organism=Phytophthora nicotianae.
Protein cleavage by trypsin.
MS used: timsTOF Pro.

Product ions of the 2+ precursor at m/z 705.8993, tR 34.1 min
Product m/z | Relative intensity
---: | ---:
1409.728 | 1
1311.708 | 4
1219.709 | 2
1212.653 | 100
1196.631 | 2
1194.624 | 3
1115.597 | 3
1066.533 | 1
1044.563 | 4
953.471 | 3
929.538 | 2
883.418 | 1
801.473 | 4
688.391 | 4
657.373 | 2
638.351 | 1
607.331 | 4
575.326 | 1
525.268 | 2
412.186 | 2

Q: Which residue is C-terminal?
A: Lysine (K)

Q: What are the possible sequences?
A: VVPADQLLDEALK
Conf.: confident
Also possible: none

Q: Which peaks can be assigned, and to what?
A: 412.186 = internal PADQ, 525.268 = internal PADQL, 638.351 = internal PADQLL, 688.391 = y6, 801.473 = y7, 929.538 = y8, 1044.563 = y9, 1115.597 = y10, 1194.624 = y11-H2O, 1212.653 = y11, 1311.708 = y12

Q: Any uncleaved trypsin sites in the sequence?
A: No site was missed.